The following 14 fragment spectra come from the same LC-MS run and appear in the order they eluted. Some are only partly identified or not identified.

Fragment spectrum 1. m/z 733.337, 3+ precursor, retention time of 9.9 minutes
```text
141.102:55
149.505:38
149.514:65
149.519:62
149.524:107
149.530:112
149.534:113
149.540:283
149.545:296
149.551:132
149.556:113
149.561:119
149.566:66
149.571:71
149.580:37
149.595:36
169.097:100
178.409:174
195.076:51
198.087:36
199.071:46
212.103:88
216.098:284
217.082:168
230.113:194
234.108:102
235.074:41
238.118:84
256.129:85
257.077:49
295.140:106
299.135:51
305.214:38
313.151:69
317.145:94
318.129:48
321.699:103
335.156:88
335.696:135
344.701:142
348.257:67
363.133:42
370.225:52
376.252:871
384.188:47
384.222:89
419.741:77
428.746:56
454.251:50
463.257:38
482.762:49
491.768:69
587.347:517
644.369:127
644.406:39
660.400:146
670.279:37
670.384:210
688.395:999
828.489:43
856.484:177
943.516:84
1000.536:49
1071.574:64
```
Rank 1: [TMTpro]-APNTPASGANGDGSM[Oxidation]SQTQS
Assignment confidence: fairly confident
Assigned peaks: {"141.102": "internal PA-CO", "169.097": "internal PA", "212.103": "internal PN", "216.098": "y2-H2O", "217.082": "y2-NH3", "230.113": "internal QT", "234.108": "y2", "235.074": "internal SM[Oxidation]", "238.118": "internal PAS-H2O", "256.129": "internal PAS", "295.140": "internal PNT-H2O", "305.214": "cleaved tag", "313.151": "internal PNT", "317.145": "y3-H2O", "318.129": "y3-NH3", "335.156": "y3", "348.257": "a1", "363.133": "internal M[Oxidation]SQ", "376.252": "b1", "384.188": "internal NTPA", "587.347": "b3", "660.400": "a4", "670.384": "b4-H2O", "688.395": "b4", "828.489": "a6", "856.484": "b6", "943.516": "b7", "1000.536": "b8", "1071.574": "b9"}

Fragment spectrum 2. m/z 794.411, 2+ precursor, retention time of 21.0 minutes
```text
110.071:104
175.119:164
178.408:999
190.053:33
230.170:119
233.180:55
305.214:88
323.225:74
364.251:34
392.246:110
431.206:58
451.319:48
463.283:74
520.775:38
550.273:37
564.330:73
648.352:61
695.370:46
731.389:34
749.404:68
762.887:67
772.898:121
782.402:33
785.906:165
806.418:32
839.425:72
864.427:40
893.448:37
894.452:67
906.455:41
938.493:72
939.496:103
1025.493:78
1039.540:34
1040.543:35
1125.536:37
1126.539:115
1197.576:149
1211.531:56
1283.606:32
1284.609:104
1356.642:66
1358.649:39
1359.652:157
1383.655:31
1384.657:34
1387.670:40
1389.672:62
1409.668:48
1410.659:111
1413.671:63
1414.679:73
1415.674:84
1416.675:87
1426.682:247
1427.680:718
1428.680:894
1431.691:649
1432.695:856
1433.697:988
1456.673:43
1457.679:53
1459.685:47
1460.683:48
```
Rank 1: [TMTpro]-SATMSGVTTC[Carbamidomethyl]LR
Assignment confidence: fairly confident
Assigned peaks: {"175.119": "y1", "305.214": "cleaved tag", "364.251": "a1", "392.246": "b1", "431.206": "y3-NH3", "463.283": "b2", "564.330": "b3", "695.370": "b4", "731.389": "y6-H2O", "782.402": "b5", "806.418": "y7", "839.425": "b6", "893.448": "y8", "938.493": "b7", "1039.540": "b8", "1040.543": "b8 iso1", "1125.536": "y10"}

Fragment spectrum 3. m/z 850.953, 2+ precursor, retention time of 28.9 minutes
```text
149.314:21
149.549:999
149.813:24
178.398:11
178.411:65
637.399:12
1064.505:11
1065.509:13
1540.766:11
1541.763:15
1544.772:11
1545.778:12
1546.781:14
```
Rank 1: [TMTpro]-IDEGETDWK[TMTpro]
Assignment confidence: tentative
Assigned peaks: {"637.399": "y2", "1064.505": "b7", "1065.509": "b7 iso1"}

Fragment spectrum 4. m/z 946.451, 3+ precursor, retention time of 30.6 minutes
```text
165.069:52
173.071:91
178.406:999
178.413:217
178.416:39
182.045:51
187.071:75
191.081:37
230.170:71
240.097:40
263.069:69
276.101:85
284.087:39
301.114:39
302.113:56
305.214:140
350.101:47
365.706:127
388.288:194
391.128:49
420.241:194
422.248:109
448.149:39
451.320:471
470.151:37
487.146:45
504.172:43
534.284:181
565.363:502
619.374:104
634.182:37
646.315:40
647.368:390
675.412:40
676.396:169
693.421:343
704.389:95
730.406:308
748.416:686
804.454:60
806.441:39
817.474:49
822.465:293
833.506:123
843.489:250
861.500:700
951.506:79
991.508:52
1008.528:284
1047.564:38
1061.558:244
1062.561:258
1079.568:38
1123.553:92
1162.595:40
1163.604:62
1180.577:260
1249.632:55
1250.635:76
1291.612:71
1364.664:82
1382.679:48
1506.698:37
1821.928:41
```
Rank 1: [TMTpro]-DNLTLW[Dioxidation]TSDM[Oxidation]QGDGEEQNK[TMTpro]
Assignment confidence: fairly confident
Assigned peaks: {"187.071": "internal GE", "263.069": "internal DM[Oxidation]", "276.101": "internal M[Oxidation]Q", "301.114": "internal QGD", "305.214": "cleaved tag", "350.101": "internal SDM[Oxidation]", "391.128": "internal DM[Oxidation]Q", "420.241": "b1", "448.149": "internal DM[Oxidation]QG", "451.320": "y1", "534.284": "b2", "565.363": "y2", "619.374": "a3", "647.368": "b3", "675.412": "y3-H2O", "676.396": "y3-NH3", "693.421": "y3", "730.406": "b4-H2O", "748.416": "b4", "804.454": "y4-H2O", "822.465": "y4", "833.506": "a5", "843.489": "b5-H2O", "861.500": "b5", "951.506": "y5", "991.508": "y6-NH3", "1008.528": "y6", "1061.558": "b6-H2O", "1062.561": "b6-H2O iso1", "1079.568": "b6", "1123.553": "y7", "1180.577": "y8", "1249.632": "b8-H2O", "1250.635": "b8-H2O iso1", "1291.612": "y9-NH3", "1364.664": "b9-H2O", "1382.679": "b9", "1506.698": "y11-CH4SO"}

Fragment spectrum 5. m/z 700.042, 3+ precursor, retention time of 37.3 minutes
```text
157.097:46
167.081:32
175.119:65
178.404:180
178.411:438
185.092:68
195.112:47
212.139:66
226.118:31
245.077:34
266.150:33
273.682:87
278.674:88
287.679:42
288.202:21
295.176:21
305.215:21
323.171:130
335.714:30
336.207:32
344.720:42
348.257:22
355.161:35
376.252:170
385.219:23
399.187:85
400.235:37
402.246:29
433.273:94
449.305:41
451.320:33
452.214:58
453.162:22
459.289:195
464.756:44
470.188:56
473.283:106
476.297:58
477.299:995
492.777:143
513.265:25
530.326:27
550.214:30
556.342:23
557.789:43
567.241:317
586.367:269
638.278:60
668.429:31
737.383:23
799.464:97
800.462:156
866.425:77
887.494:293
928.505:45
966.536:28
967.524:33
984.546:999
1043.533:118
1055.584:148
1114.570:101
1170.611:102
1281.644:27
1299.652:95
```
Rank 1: [TMTpro]-ATPPQEDAPSVDIANIR
Assignment confidence: confident
Assigned peaks: {"157.097": "internal PS-CO", "167.081": "internal PS-H2O", "175.119": "y1", "185.092": "internal PS", "195.112": "internal PP", "226.118": "internal PQ", "245.077": "internal ED", "288.202": "y2", "305.215": "cleaved tag", "323.171": "internal PPQ", "348.257": "a1", "355.161": "internal PQE", "376.252": "b1", "385.219": "y3-NH3", "399.187": "internal PSVD", "402.246": "y3", "449.305": "a2", "452.214": "internal PPQE", "459.289": "b2-H2O", "470.188": "internal PQED", "473.283": "y4", "477.299": "b2", "492.777": "y9 2+", "556.342": "b3-H2O", "567.241": "internal PPQED", "586.367": "y5", "638.278": "internal PPQEDA", "799.464": "b5", "800.462": "y7", "887.494": "y8", "928.505": "b6", "966.536": "y9-H2O", "967.524": "y9-NH3", "984.546": "y9", "1043.533": "b7", "1055.584": "y10", "1114.570": "b8", "1170.611": "y11", "1299.652": "y12"}

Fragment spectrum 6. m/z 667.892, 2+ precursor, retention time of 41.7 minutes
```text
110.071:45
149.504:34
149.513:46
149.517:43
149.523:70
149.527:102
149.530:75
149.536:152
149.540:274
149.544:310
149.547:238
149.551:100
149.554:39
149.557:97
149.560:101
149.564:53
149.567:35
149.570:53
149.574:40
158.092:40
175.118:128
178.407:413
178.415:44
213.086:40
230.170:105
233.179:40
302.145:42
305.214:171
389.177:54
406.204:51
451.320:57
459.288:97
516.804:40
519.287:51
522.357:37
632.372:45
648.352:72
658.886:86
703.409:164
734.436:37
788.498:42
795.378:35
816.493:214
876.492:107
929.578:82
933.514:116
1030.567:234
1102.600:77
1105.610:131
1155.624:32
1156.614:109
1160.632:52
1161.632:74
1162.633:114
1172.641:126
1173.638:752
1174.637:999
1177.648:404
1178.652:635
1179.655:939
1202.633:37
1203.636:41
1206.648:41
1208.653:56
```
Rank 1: [TMTpro]-PGPFLLSGSR
Assignment confidence: fairly confident
Assigned peaks: {"158.092": "y1-NH3", "175.118": "y1", "302.145": "y3-NH3", "305.214": "cleaved tag", "389.177": "y4-NH3", "406.204": "y4", "459.288": "b2", "519.287": "y5", "632.372": "y6", "658.886": "precursor-H2O 2+", "703.409": "b4", "788.498": "a5", "816.493": "b5", "876.492": "y8", "929.578": "b6", "933.514": "y9"}

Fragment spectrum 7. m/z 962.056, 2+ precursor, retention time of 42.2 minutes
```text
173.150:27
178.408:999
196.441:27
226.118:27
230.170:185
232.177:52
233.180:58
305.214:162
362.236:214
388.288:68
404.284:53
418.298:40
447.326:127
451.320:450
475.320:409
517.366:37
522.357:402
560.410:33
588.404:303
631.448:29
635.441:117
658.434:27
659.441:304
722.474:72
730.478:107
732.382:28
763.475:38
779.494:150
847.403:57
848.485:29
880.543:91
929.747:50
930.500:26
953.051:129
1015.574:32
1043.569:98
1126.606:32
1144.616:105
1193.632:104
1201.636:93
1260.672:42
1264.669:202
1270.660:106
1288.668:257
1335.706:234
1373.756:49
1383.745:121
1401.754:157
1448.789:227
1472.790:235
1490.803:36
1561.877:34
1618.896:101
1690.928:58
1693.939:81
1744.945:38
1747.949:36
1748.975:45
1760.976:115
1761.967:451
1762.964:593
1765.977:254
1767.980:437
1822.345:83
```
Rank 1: [TMTpro]-GILAAD[Dehydrated]ESTGSIAK[TMTpro]
Assignment confidence: tentative
Not ruled out: [TMTpro]-GILAADES[Dehydrated]TGSIAK[TMTpro] (doubtful); [TMTpro]-GILAADE[Dehydrated]STGSIAK[TMTpro] (doubtful)
Assigned peaks (first sequence): {"305.214": "cleaved tag", "362.236": "b1", "447.326": "a2", "451.320": "y1", "475.320": "b2", "522.357": "y2", "560.410": "a3", "588.404": "b3", "631.448": "a4", "635.441": "y3", "659.441": "b4", "722.474": "y4", "730.478": "b5", "779.494": "y5", "880.543": "y6", "953.051": "precursor-H2O 2+", "1015.574": "a8", "1043.569": "b8", "1126.606": "b9-H2O", "1144.616": "b9", "1193.632": "y9", "1201.636": "b10", "1260.672": "a11", "1264.669": "y10", "1270.660": "b11-H2O", "1288.668": "b11", "1335.706": "y11", "1373.756": "a12", "1383.745": "b12-H2O", "1401.754": "b12", "1448.789": "y12", "1472.790": "b13", "1561.877": "y13"}

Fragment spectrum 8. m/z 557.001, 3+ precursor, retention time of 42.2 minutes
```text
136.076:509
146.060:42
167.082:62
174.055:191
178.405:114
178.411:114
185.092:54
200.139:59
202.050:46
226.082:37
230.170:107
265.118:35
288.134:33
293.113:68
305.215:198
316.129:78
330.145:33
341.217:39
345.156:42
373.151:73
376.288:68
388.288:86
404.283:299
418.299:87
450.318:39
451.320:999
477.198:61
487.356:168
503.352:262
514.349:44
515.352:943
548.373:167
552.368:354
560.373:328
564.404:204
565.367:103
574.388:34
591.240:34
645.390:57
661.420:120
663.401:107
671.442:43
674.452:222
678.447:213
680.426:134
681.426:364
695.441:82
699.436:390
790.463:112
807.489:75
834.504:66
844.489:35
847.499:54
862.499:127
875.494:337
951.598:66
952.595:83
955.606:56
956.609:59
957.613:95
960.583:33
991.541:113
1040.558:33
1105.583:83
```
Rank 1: [TMTpro]-PLPSYENLK[TMTpro]
Assignment confidence: confident
Assigned peaks: {"136.076": "imm(Y)", "167.082": "internal PS-H2O", "185.092": "internal PS", "265.118": "internal YE-CO", "293.113": "internal YE", "305.215": "cleaved tag", "451.320": "y1", "477.198": "internal PSYE", "487.356": "a2", "515.352": "b2", "564.404": "y2", "591.240": "internal PSYEN", "661.420": "y3-NH3", "671.442": "a4", "678.447": "y3", "681.426": "b4-H2O", "699.436": "b4", "790.463": "y4-NH3", "807.489": "y4", "834.504": "a5", "844.489": "b5-H2O", "862.499": "b5", "991.541": "b6", "1040.558": "y6-NH3", "1105.583": "b7"}

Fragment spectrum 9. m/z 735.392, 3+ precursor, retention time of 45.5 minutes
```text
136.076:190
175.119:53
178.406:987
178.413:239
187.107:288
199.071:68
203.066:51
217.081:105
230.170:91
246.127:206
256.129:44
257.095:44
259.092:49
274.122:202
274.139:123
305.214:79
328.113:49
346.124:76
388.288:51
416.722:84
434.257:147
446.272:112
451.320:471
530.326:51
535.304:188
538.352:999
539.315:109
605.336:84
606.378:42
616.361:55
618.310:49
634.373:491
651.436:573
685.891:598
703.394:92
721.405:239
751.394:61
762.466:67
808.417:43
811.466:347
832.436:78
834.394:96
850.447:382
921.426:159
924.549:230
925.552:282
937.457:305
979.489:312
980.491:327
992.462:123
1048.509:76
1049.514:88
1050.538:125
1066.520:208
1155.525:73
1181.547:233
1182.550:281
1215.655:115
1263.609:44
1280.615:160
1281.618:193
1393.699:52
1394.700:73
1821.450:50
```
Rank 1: [TMTpro]-ETVSEESN[Deamidated]VLC[Carbamidomethyl]LSK[TMTpro]
Assignment confidence: confident
Assigned peaks: {"187.107": "internal VS", "199.071": "internal SE-H2O", "203.066": "internal SN[Deamidated]", "217.081": "internal SE", "246.127": "internal LC[Carbamidomethyl]-CO", "259.092": "internal EE", "274.122": "internal LC[Carbamidomethyl]", "305.214": "cleaved tag", "328.113": "internal SEE-H2O", "346.124": "internal SEE", "434.257": "b1", "451.320": "y1", "535.304": "b2", "538.352": "y2", "606.378": "a3", "616.361": "b3-H2O", "634.373": "b3", "651.436": "y3", "703.394": "b4-H2O", "721.405": "b4", "811.466": "y4", "832.436": "b5-H2O", "850.447": "b5", "924.549": "y5", "979.489": "b6", "980.491": "b6 iso1", "1048.509": "b7-H2O", "1049.514": "b7-H2O iso1", "1066.520": "b7", "1181.547": "b8", "1182.550": "b8 iso1", "1280.615": "b9", "1281.618": "b9 iso1", "1393.699": "b10", "1394.700": "b10 iso1"}

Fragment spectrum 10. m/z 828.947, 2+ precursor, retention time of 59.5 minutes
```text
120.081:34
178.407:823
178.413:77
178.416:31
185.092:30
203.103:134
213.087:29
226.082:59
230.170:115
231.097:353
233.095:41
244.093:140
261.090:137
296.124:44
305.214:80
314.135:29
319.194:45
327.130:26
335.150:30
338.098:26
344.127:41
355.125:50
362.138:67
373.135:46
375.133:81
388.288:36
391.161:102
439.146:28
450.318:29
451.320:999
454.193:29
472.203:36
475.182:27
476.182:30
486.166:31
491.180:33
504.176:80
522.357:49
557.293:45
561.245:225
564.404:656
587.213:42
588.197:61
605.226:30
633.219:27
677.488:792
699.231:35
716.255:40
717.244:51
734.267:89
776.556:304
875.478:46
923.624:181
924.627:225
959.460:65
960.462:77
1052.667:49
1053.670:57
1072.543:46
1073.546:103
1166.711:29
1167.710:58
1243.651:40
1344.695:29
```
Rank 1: TEMENEFVLIK[TMTpro]
Assignment confidence: confident
Assigned peaks: {"120.081": "imm(F)", "203.103": "a2", "213.087": "b2-H2O", "226.082": "internal EN-H2O", "231.097": "b2", "233.095": "internal EM-CO", "244.093": "internal EN", "261.090": "internal EM", "305.214": "cleaved tag", "344.127": "b3-H2O", "355.125": "internal ENE-H2O", "362.138": "b3", "373.135": "internal ENE", "375.133": "internal MEN", "391.161": "internal NEF", "451.320": "y1", "491.180": "b4", "504.176": "internal EMEN", "564.404": "y2", "587.213": "b5-H2O", "588.197": "b5-NH3", "605.226": "b5", "677.488": "y3", "716.255": "b6-H2O", "717.244": "b6-NH3", "734.267": "b6", "776.556": "y4", "923.624": "y5", "1052.667": "y6", "1053.670": "y6 iso1", "1166.711": "y7"}

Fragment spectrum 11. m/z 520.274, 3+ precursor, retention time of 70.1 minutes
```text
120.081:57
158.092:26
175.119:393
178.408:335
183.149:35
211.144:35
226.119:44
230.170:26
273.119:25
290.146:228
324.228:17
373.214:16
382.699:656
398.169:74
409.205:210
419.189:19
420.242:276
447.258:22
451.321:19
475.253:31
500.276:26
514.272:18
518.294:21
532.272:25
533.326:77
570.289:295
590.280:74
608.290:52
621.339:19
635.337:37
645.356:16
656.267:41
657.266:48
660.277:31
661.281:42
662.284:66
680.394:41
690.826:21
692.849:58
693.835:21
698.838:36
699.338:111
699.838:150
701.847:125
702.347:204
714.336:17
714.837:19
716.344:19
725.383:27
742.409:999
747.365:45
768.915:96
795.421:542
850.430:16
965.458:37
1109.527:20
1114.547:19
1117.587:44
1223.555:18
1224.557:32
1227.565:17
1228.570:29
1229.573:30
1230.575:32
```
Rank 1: [TMTpro]-DLFDPIIEDR plus a sodium ion in place of a proton (+21.982 Da), site not determined
Assignment confidence: fairly confident
Assigned peaks: {"120.081": "imm(F)", "158.092": "y1-NH3", "175.119": "y1", "183.149": "internal PI-CO", "211.144": "internal PI", "273.119": "y2-NH3", "290.146": "y2", "324.228": "internal PII", "398.169": "internal LFD[Cation:Na]", "419.189": "y3", "420.242": "b1", "514.272": "precursor-H2O 3+", "532.272": "y4", "533.326": "b2", "570.289": "y9 2+", "645.356": "y5", "680.394": "b3", "725.383": "y6-NH3", "742.409": "y6"}

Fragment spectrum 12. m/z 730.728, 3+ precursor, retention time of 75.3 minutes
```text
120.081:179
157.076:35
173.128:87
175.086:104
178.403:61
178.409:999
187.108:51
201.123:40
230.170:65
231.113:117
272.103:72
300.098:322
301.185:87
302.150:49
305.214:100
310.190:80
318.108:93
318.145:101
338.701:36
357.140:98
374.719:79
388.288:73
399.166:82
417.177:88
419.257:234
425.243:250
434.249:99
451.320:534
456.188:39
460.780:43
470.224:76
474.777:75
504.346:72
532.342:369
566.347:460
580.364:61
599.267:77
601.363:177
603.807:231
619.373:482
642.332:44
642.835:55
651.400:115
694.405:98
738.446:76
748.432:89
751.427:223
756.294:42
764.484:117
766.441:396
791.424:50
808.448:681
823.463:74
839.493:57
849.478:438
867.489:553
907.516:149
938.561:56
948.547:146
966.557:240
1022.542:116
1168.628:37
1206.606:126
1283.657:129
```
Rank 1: [TMTpro]-NISFTVW[Oxidation]DVGGQDK[TMTpro]
Assignment confidence: fairly confident
Assigned peaks: {"120.081": "imm(F)", "173.128": "internal IS-CO", "201.123": "internal IS", "302.150": "internal VW[Oxidation]", "305.214": "cleaved tag", "318.108": "internal W[Oxidation]D", "338.701": "y3-H2O 2+", "417.177": "internal VW[Oxidation]D", "419.257": "b1", "451.320": "y1", "504.346": "a2", "532.342": "b2", "566.347": "y2", "601.363": "b3-H2O", "603.807": "y8-H2O 2+", "619.373": "b3", "694.405": "y3", "738.446": "a4", "748.432": "b4-H2O", "751.427": "y4", "766.441": "b4", "791.424": "y5-NH3", "808.448": "y5", "839.493": "a5", "849.478": "b5-H2O", "867.489": "b5", "907.516": "y6", "938.561": "a6", "948.547": "b6-H2O", "966.557": "b6", "1022.542": "y7", "1168.628": "b7", "1206.606": "y8-H2O", "1283.657": "b8"}

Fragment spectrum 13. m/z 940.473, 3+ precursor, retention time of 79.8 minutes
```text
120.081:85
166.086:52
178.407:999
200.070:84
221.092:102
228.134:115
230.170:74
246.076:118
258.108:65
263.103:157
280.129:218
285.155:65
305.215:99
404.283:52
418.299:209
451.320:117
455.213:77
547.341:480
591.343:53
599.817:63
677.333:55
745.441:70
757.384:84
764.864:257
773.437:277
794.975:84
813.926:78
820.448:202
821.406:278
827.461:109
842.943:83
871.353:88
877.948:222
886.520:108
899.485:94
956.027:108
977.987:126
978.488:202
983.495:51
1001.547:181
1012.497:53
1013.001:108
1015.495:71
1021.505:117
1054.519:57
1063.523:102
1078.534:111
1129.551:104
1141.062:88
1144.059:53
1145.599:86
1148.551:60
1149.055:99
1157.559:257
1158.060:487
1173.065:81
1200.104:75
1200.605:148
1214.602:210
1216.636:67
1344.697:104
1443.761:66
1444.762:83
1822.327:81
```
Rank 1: [TMTpro]-IEPELDGSAQVTSHDASTNGLINF
Assignment confidence: confident
Assigned peaks: {"120.081": "imm(F)", "166.086": "y1", "263.103": "y2-NH3", "280.129": "y2", "285.155": "internal NGL", "305.215": "cleaved tag", "418.299": "b1", "455.213": "internal PELD", "547.341": "b2", "745.441": "a4", "773.437": "b4", "886.520": "b5", "977.987": "b16 2+", "978.488": "b16 2+ iso1", "1001.547": "b6", "1012.497": "b17-H2O 2+", "1013.001": "b17-H2O 2+ iso1", "1021.505": "b17 2+", "1063.523": "b18-NH3 2+", "1145.599": "b8", "1148.551": "b20-H2O 2+", "1149.055": "b20-NH3 2+", "1157.559": "b20 2+", "1158.060": "b20 2+ iso1", "1216.636": "b9", "1344.697": "b10", "1443.761": "b11", "1444.762": "b11 iso1"}

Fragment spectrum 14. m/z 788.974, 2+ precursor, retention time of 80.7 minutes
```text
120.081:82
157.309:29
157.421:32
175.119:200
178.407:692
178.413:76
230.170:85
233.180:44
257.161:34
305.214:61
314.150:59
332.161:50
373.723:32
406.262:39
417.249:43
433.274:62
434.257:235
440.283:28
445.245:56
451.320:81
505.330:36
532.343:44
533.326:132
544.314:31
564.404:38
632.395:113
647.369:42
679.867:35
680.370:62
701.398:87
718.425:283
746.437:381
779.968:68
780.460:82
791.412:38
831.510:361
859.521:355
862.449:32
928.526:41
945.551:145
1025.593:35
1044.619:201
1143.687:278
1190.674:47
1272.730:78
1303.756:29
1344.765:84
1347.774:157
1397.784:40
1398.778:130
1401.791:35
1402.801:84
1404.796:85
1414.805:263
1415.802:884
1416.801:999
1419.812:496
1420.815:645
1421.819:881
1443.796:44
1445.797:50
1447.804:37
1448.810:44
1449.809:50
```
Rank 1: [TMTpro]-Q[Deamidated]VVNIPSFIVR
Assignment confidence: confident
Assigned peaks: {"120.081": "imm(F)", "175.119": "y1", "257.161": "y2-NH3", "305.214": "cleaved tag", "314.150": "internal PSF-H2O", "332.161": "internal PSF", "406.262": "a1", "434.257": "b1", "445.245": "internal IPSF", "505.330": "a2", "533.326": "b2", "544.314": "internal PSFIV", "632.395": "b3", "701.398": "y6-NH3", "718.425": "y6", "746.437": "b4", "779.968": "precursor-H2O 2+", "780.460": "precursor-NH3 2+", "831.510": "y7", "859.521": "b5", "928.526": "y8-NH3", "945.551": "y8", "1025.593": "b7-H2O", "1044.619": "y9", "1143.687": "y10", "1190.674": "b8", "1303.756": "b9"}

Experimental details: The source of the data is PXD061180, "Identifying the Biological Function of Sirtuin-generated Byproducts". The specimen is from Homo sapiens. Recorded for this sample: strain: HCT116; material: cell lysate; extract: soluble fraction after 48-58 °C heat gradient; multiplexed treatments: water control, O-acetyl-ADP-ribose, ADP-ribose, nicotinamide, NAD, AMP (1 mM each). Protease: trypsin. MS2 spectra: HCD, acquired on Orbitrap Fusion Lumos.